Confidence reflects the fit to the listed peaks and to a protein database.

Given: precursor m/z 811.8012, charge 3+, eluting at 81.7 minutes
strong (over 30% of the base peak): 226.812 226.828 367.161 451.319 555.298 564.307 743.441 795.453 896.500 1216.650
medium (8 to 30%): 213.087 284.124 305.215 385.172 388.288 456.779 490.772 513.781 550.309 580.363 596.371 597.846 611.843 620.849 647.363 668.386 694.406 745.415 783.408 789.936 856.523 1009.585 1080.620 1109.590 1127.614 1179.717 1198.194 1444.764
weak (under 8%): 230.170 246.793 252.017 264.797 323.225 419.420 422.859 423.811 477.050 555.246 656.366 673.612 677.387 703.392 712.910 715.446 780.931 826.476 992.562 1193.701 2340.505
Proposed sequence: K(tmtpro)YFPDATILALTTNEK(tmtpro)
Match probability: 65%
Lower-ranked matches: (tmtpro)-KYFPDATILALTTNEK(tmtpro) [30%]
These differ only in where the modification sits.
Peak annotations, taking the likeliest candidate: 213.087 is int. PD; 284.124 is int. PDA; 305.215 is whole tag; 385.172 is int. PDAT; 451.319 is y1; 513.781 is b6++; 555.298 is b7-H2O++; 564.307 is b7++; 580.363 is y2; 596.371 is b2; 611.843 is b8-H2O++; 620.849 is b8++; 668.386 is b9-H2O++; 677.387 is b9++; 694.406 is y3; 712.910 is b10++; 715.446 is a3; 743.441 is b3; 795.453 is y4; 896.500 is y5; 992.562 is y6-NH3; 1009.585 is y6; 1080.620 is y7; 1109.590 is b7-H2O; 1127.614 is b7; 1193.701 is y8

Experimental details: Peptides were produced with trypsin as the protease. Spectra were acquired on Orbitrap Fusion Lumos.